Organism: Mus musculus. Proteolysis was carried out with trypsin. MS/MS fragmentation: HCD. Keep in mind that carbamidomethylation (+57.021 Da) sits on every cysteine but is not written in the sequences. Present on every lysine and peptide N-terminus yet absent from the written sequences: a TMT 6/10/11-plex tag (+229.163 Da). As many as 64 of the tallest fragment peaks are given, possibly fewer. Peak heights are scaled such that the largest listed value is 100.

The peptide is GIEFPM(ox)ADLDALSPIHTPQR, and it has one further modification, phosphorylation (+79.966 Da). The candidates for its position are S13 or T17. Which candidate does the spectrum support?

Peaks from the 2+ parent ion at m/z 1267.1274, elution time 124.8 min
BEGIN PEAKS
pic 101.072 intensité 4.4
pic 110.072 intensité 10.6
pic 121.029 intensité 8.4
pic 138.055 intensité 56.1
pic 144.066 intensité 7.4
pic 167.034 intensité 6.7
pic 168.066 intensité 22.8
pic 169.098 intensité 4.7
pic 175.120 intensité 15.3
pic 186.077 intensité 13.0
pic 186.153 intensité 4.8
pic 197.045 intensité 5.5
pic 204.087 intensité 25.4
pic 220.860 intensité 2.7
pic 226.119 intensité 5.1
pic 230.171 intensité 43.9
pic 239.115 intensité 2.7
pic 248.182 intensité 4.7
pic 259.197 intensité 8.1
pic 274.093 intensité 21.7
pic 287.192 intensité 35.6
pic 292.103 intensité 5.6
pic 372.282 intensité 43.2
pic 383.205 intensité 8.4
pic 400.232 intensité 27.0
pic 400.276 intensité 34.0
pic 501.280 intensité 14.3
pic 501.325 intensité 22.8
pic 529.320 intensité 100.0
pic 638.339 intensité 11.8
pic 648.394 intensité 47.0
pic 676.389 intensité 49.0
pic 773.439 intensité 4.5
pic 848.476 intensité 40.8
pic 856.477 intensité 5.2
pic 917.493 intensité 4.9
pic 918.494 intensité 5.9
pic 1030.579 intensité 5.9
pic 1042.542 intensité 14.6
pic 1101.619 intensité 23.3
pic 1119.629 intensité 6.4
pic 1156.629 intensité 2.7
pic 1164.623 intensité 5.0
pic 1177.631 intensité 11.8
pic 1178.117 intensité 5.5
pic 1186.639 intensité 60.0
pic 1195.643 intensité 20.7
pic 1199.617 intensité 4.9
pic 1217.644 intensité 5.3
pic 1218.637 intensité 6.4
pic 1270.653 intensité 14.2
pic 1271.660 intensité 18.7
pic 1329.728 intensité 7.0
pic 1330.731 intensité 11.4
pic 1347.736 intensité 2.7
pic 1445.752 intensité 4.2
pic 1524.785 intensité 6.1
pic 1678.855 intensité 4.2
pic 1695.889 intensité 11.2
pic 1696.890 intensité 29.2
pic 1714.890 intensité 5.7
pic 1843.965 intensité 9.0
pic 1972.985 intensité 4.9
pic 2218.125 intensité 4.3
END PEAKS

S13 fits y4+ at 501.280, y5+ at 638.339 and y7+ at 848.476; the alternative, T17, fails to. Site: S13. Peptide: GIEFPM(ox)ADLDALS(ph)PIHTPQR.

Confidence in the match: 99%
Peaks accounted for: 529.320 (b3+), 676.389 (b4+), 648.394 (a4+), 230.171 (intact tag), 372.282 (a2+), 848.476 (y7+), 287.192 (b1+), 400.276 (b2+), 400.232 (y3+), 1101.619 (y10-H3PO4+), 501.325 (a3+), 1271.660 (b10-CH4SO+ isotope), 175.120 (y1+), 1042.542 (b8-CH4SO+), 501.280 (y4+), 1270.653 (b10-CH4SO+), 638.339 (y5+), 110.072 (H immonium), 383.205 (y3-NH3+), 259.197 (a1+), 1329.728 (y12-H3PO4+), 1030.579 (y9-H3PO4+), 856.477 (b6-CH4SO+), 226.119 (int PQ), 917.493 (y8-H3PO4+), 773.439 (b5+), 101.072 (Q immonium), 239.115 (int HT)